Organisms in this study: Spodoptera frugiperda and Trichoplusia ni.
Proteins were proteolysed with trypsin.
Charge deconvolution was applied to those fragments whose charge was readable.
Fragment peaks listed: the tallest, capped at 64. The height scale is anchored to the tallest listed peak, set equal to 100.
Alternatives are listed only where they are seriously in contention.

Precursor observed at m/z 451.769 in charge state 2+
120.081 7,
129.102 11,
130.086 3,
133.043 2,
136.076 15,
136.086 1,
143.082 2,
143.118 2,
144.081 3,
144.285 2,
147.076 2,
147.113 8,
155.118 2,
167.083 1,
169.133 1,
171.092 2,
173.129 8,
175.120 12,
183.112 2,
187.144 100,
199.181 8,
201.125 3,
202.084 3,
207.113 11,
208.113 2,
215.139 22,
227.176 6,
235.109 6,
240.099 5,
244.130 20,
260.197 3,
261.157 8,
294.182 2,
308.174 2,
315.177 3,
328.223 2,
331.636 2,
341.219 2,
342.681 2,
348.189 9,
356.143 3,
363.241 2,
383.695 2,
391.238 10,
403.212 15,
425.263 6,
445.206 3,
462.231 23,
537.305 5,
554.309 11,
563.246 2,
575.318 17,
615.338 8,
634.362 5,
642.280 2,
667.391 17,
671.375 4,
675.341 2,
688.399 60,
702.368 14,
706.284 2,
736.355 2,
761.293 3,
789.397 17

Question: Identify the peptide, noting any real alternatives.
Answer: TILINSNK (98%)

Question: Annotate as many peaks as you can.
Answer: y1 = 147.11, y2 = 261.16, y3 = 348.19, y4 = 462.23, y5 = 575.32, y6 = 688.40, b2 = 215.14, b3 = 328.22, y1-H2O = 129.10, y1-NH3 = 130.09, y2-NH3 = 244.13, y4-NH3 = 445.21, y6-NH3 = 671.38, a2 = 187.14, IL-CO internal = 199.18, NS internal = 202.08, IL internal = 227.18, LIN internal = 341.22

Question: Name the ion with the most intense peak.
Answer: You are looking at a2 at m/z 187.144, which corresponds to the first 2 residues (TI), charge 1+, minus CO.

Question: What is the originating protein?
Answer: Dipeptidyl peptidase 3 (LOC113495042, A0A7E5VMK3, Trichoplusia ni), residues 711 to 718.

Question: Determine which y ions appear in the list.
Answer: y1, y2, y3, y4, y5 and y6.

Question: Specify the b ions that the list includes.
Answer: b2 and b3.